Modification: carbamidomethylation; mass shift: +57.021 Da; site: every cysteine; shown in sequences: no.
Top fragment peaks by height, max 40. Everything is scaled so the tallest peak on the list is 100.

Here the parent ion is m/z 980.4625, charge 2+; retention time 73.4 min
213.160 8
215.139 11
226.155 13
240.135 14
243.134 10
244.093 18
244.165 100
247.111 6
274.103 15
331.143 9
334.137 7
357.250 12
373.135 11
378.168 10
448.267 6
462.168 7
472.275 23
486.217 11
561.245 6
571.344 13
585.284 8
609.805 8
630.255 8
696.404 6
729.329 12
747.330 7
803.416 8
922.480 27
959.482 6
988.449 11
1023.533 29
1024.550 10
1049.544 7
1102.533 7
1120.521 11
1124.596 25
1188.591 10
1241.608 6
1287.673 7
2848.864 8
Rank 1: NEELVSYQQLM[Oxidation]AGWIY
Conf.: 0.90
PTMs: oxidation on M11
Molecular formula: C89H130N20O28S
Matched intensity: 9%
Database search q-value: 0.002
Labelled peaks: 244.093 b2, 373.135 b3, 486.217 b4, 585.284 b5
Likely also present: VACETSVTTGLVLVSGEITTSTYVDIPK, 3+, precursor 980.84. Ions: 244.165 y2, 331.143 b3, 357.250 y3, 472.275 y4, 571.344 y5, 747.330 b7, 1023.533 y9

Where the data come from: Sample conditions: organism: Bacillus sp. Proteolysis was carried out with trypsin.